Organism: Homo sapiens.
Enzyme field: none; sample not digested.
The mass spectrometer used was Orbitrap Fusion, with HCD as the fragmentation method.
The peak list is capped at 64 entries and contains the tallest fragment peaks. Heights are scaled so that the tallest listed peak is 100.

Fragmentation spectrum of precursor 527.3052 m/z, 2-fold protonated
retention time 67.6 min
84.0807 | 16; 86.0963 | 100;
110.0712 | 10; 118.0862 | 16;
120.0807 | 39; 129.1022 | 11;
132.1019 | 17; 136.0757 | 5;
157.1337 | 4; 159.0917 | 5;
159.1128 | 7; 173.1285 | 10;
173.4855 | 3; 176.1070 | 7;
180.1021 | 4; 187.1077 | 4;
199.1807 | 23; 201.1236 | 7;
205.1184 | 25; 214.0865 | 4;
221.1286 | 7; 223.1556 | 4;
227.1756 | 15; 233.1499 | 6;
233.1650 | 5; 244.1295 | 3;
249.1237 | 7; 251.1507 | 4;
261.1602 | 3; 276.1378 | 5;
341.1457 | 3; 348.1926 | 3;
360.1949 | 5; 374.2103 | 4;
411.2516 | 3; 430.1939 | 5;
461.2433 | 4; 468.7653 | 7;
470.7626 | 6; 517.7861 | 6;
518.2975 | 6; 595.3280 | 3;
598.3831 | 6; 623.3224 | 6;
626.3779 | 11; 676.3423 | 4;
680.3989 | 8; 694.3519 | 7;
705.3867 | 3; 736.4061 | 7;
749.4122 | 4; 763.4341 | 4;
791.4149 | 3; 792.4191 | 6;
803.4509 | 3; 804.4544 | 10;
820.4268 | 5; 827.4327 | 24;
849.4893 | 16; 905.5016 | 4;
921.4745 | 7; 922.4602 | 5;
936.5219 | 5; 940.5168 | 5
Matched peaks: {"118.0862": "y1 +V", "205.1184": "y2 +S", "680.3989": "y6", "827.4327": "y7 +M(+15.99)", "940.5168": "y8 +L", "470.7626": "y8^2", "227.1756": "b2 +IL", "374.2103": "b3 +M(+15.99)", "736.4061": "b6 +KSF", "849.4893": "b7 +L", "936.5219": "b8 +S", "468.7653": "b8^2", "187.1077": "y2-H2O", "763.4341": "y7-CH4SO", "360.1949": "b6-NH3^2", "199.1807": "a2", "518.2975": "precursor-H2O^2", "173.1285": "int. LS-CO", "201.1236": "int. LS", "233.1650": "int. FL-CO", "261.1602": "int. FL", "276.1378": "int. M(+15.99)K", "348.1926": "int. SFL", "84.0807": "immonium K-NH3", "86.0963": "immonium L/I", "120.0807": "immonium F"}
Hits: {"ILM(+15.99)KSFLSV": "99%"}
PTMs: oxidation on M3 | Error: +1.7 ppm | Explained intensity: 64% | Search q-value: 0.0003 | From protein: Cell cycle checkpoint control protein RAD9A (RAD9A, Q99638) | Location: 75-83 | Taxon: Homo sapiens | Stretches of unproven order: K4-F6